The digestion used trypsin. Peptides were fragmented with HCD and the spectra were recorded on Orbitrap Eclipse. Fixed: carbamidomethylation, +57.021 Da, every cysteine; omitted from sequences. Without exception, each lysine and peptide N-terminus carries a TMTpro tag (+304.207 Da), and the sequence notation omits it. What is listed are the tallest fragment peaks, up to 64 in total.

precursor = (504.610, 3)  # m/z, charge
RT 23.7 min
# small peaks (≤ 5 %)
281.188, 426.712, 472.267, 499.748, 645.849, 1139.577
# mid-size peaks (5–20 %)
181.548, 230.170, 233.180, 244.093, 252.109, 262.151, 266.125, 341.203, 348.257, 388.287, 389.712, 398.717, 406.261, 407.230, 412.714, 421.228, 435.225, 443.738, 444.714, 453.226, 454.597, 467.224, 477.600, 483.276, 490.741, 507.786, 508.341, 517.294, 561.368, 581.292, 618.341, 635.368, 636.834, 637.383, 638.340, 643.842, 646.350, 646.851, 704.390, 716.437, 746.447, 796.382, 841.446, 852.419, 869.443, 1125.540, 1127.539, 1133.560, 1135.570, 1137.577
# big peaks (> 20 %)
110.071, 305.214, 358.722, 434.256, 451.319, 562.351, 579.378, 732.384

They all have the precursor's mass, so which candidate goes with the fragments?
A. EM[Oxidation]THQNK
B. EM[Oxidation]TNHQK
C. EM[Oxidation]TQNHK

B.

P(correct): 0.99
Fragment annotation:
- y1, 451.32
- imm(H), 110.07
- y2, 579.38
- b4-CH4SO, 732.38
- b1, 434.26
- tag ion, 305.21
- y3 2+, 358.72
- y2-NH3, 562.35
- a1, 406.26
- b4, 796.38
- precursor-CH4SO 3+, 483.28
- b3-CH4SO, 618.34
- y3, 716.44
- b2-CH4SO, 517.29
- b2, 581.29
- y4-NH3 2+, 407.23
- b5-CH4SO, 869.44
- int HQ, 266.13
- y2-H2O, 561.37
- int NH, 252.11
- b5 2+, 467.22